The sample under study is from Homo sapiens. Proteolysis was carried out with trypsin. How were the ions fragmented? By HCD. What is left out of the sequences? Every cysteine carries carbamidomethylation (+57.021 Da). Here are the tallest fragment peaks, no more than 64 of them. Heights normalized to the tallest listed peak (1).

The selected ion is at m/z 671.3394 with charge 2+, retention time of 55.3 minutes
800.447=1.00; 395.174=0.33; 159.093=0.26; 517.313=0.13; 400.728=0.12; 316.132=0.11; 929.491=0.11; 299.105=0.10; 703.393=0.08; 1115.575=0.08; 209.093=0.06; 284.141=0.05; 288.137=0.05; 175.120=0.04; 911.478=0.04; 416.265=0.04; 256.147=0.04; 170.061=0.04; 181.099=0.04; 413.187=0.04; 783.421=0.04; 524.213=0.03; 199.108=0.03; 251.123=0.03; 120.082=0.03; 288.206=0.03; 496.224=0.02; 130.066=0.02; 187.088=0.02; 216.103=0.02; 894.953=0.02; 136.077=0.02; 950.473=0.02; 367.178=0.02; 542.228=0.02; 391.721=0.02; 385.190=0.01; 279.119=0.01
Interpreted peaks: 175.120 y1, 288.206 y2, 416.265 y3, 517.313 y4, 703.393 y5, 800.447 y6, 400.728 y6(2+), 929.491 y7, 1115.575 y8, 413.187 b3, 542.228 b4, 783.421 y6-NH3, 391.721 y6-H2O(2+), 911.478 y7-H2O, 209.093 b2-H2O, 395.174 b3-H2O, 524.213 b4-H2O, 199.108 a2, 385.190 a3, 256.147 internal PW-CO, 284.141 internal PW, 288.137 internal WT, 316.132 internal WE, 159.093 imm W
Putative peptide: EPWEPWTQLR (0.99)
Molecular formula: C63H88N16O17; Monoisotopic mass: 1340.6513 Da; Bond coverage: 8 of 9; Protein: Thyrotropin-releasing hormone-degrading ectoenzyme (TRHDE, Q9UKU6); Position in protein: 176-185